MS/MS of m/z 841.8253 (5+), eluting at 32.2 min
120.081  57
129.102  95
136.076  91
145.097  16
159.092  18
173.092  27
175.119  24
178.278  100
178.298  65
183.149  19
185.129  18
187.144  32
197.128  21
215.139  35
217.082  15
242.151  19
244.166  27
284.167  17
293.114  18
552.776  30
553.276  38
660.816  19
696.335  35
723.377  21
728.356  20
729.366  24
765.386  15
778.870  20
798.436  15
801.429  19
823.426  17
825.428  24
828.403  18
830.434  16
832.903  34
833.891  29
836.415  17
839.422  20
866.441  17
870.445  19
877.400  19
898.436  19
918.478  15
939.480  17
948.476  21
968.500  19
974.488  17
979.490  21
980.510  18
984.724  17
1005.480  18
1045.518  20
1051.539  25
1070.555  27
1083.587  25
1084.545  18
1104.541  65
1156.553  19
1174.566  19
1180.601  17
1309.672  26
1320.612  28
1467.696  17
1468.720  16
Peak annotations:
ion	m/z
y2 +HK	284.167
y9	1104.541
y9^2	552.776
y11 +SE	1320.612
y11^2	660.816
y12^2 +A	696.335
y15^2 +AQY	877.400
y25^2	1468.720
y25^3	979.490
b2 +TA	173.092
y1-18	129.102
y14-18^2	832.903
b14-18^2	801.429
a2	145.097
Y immonium	136.076
y9^2 M+1	553.276
Possible sequences:
1) TALTYYLDITNPPRTNVLYELAQYASEPSEQEHLHK: possible

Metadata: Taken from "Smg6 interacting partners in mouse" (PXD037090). Organism(s): Mus musculus. Recorded for this sample: material: chromatoid body from testis; genotype: Smg6 germ-cell conditional knockout (Ngn3-Cre); extract: DDX4 immunoprecipitation (chromatoid body isolation). Enzymatic digestion was performed using trypsin. Instrument: LTQ Orbitrap Elite; fragmentation: HCD.